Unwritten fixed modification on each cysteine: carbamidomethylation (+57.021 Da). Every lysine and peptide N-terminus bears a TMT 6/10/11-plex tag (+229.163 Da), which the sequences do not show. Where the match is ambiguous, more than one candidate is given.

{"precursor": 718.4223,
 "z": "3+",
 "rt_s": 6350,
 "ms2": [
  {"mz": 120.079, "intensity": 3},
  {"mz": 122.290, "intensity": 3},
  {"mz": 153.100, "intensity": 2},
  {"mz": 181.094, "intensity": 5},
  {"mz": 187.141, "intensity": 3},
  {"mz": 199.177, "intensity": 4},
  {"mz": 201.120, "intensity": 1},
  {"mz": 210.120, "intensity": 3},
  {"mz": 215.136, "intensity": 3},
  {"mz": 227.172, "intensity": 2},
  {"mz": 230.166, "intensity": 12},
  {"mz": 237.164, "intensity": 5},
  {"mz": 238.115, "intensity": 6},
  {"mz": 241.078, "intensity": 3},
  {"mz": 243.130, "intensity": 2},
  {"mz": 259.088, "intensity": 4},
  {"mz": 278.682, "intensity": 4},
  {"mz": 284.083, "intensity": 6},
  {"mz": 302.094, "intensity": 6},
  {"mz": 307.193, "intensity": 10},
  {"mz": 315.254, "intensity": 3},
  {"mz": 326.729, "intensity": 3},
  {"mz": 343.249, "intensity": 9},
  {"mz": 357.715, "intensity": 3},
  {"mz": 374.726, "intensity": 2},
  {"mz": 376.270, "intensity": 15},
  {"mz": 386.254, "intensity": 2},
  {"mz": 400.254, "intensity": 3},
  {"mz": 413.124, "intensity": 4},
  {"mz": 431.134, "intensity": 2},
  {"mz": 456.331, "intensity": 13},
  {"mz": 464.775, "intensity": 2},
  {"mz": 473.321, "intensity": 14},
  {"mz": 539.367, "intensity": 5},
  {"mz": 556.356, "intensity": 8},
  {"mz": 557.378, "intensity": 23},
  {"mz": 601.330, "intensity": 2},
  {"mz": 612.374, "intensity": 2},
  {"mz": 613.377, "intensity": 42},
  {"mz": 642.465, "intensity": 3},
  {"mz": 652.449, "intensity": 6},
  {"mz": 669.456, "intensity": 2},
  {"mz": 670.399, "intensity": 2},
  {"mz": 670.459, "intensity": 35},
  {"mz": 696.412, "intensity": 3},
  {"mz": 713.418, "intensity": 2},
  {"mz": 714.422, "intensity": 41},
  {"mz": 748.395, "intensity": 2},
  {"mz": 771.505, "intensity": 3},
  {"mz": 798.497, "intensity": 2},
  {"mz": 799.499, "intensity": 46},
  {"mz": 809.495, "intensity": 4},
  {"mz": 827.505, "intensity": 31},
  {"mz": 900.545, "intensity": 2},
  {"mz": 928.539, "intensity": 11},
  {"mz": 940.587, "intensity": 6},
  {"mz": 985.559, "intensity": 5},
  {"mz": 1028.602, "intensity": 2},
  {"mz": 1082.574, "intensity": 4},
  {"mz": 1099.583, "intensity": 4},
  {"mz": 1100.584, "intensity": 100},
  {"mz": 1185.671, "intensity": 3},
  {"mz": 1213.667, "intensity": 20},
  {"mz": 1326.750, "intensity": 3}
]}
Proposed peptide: IITLEEGDLILTGT(-h2o)PK, 0.90
Modified residues: dehydration on T14
Elemental formula: C93[13C]8H171N19[15N]2O29
Matched intensity: 93%
Bond coverage: 15 of 15
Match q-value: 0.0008
Protein: Oxaloacetate tautomerase FAHD1, mitochondrial (Fahd1, Q8R0F8)
Position in protein: 176-191
Precursor neutral mass: 2152.245 Da
Labelled peaks: b8 at 1100.584 | b5 at 799.499 | y4 at 613.377 | y5 at 714.422 | b4 at 670.459 | y6 at 827.505 | b3 at 557.378 | b9 at 1213.667 | y1 at 376.270 | y2 at 473.321 | b2 at 456.331 | tag ion at 230.166 | b6 at 928.539 | y4++ at 307.193 | b1 at 343.249 | y3 at 556.356 | b4-H2O at 652.449 | internal GT(-h2o)P at 238.115 | internal EGD-H2O at 284.083 | internal EGD at 302.094 | y7 at 940.587 | b7 at 985.559 | b3-H2O at 539.367 | internal T(-h2o)P at 181.094 | y2++ at 237.164 | y3++ at 278.682 | b8-H2O at 1082.574 | internal EE at 259.088 | internal LI-CO at 199.177 | y6-H2O at 809.495 | a1 at 315.254 | a9 at 1185.671 | a5 at 771.505 | y5-H2O at 696.412 | internal EE-H2O at 241.078 | internal IT at 215.136 | a4 at 642.465 | internal IT-CO at 187.141 | y5++ at 357.715 | b10 at 1326.750 | internal EEGD at 431.134 | internal LI at 227.172 | internal T(-h2o)P-CO at 153.100 | a6 at 900.545 | internal LE at 243.130

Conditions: The sample under study is from Mus musculus. Conditions of this sample: run type: fraction series; material: striatum; mixed conditions: vehicle + L-dopa and sitagliptin + L-dopa; fraction: fraction 07. Enzymatic digestion was performed using trypsin. Instrument: Orbitrap Exploris 240, HCD.